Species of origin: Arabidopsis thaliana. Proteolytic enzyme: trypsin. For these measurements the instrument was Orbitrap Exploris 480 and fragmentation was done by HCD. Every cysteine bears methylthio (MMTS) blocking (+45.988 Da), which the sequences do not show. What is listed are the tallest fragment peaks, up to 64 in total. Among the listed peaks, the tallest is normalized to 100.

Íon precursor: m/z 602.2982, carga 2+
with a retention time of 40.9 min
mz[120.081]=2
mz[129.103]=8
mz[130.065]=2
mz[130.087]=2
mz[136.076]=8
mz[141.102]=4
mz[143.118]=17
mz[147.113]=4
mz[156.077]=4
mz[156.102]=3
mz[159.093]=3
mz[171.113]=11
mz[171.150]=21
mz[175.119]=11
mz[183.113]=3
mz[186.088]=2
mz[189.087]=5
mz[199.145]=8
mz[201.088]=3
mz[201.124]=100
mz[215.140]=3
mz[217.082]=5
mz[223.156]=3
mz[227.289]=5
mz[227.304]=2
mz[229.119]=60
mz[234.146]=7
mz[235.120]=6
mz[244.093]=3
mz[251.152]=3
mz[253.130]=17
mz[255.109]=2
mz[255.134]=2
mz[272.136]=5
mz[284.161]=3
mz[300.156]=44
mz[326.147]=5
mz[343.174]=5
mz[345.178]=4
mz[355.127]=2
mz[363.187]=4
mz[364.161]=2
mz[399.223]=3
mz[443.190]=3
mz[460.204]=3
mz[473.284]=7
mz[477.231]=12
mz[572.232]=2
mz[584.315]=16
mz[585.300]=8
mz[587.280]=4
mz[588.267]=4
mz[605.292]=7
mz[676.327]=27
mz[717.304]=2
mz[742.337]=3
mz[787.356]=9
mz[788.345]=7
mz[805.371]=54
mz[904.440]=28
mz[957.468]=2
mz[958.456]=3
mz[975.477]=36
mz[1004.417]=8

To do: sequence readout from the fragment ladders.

With a charge of 2+, the precursor at m/z 602.2982 amounts to 1202.582 Da as a neutral molecule.

y series, reading in from the C-terminus, initial value water plus a proton (19.018):
y1 147.113: +128.095 = K
y2 234.146: +87.033 = S
y3 363.187: +129.041 = E
y4 477.231: +114.044 = N
y5 605.292: +128.061 = Q
y6 676.327: +71.035 = A
y7 805.371: +129.044 = E
y8 904.440: +99.069 = V
y9 975.477: +71.037 = A
Going from the last y ion to the whole peptide (MH+): 228.11 = a gap (could be D + L/I, or E + V, or M + P, in either order)

b series | from N-terminus | start H+ (1.007):
b2 229.119: +228.112 = a gap (could be D + L/I, or E + V, or M + P, in either order)
b3 300.156: +71.037 = A
b4 399.223: +99.067 = V

Sequence with mass gaps: (228.112 Da)AVEAQNESK.

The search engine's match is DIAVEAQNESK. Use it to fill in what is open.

DI accounts for the 228.112 gap (calc. 228.111).
Calculated mass 1202.578 Da; observed 1202.582 Da.

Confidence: near certain, 99%
Matched peaks: {"y1-H2O": 129.103, "y1-NH3": 130.087, "AV-CO internal": 143.118, "y1": 147.113, "AV internal": 171.113, "ES-CO internal": 189.087, "EA internal": 201.088, "a2": 201.124, "ES internal": 217.082, "b2": 229.119, "y2": 234.146, "NE internal": 244.093, "b3": 300.156, "y3-H2O": 345.178, "y3": 363.187, "b4": 399.223, "EAQN internal": 443.190, "y4-NH3": 460.204, "y4": 477.231, "y5-H2O": 587.280, "y5-NH3": 588.267, "y5": 605.292, "y6": 676.327, "y7-H2O": 787.356, "y7-NH3": 788.345, "y7": 805.371, "y8": 904.440, "y9-H2O": 957.468, "y9-NH3": 958.456, "y9": 975.477}